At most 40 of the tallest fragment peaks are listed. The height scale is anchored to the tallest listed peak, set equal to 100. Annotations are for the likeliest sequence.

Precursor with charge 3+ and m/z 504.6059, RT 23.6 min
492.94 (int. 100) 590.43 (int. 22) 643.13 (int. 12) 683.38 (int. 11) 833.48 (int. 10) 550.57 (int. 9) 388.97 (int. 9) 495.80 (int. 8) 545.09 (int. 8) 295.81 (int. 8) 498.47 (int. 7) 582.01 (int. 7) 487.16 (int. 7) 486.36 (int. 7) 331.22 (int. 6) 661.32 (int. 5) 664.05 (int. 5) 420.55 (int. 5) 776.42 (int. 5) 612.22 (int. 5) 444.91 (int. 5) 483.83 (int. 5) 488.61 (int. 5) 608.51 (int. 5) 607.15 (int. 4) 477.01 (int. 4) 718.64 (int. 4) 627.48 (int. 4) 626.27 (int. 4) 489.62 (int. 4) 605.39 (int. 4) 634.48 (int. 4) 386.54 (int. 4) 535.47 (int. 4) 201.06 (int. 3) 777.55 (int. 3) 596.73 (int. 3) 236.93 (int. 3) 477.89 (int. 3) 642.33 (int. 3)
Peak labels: no assignments
Candidate: unidentified
Precursor neutral mass: 1510.796 Da

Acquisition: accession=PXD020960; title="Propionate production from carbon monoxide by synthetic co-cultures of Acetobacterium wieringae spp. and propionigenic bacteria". The study's record names Acetobacterium wieringae and Anaerotignum neopropionicum DSM 3847. Sample conditions: strain: Acetobacterium wieringae strain JM + Anaerotignum neopropionicum DSM 3847; material: cell pellet; treatment: carbon monoxide with 20 mM acetate; medium: basal medium with 1 mM formate, 0.1 g/L yeast extract, 20 mM acetate, CO/N2/CO2 (50:30:20) headspace; time: day 4; extract: SDS lysate, in-gel trypsin digest; fraction: gel slice 2. Digestion was done with trypsin. Instrument and fragmentation method: LTQ Orbitrap, CID. Low-resolution MS/MS; allow 0.5 m/z on fragment masses.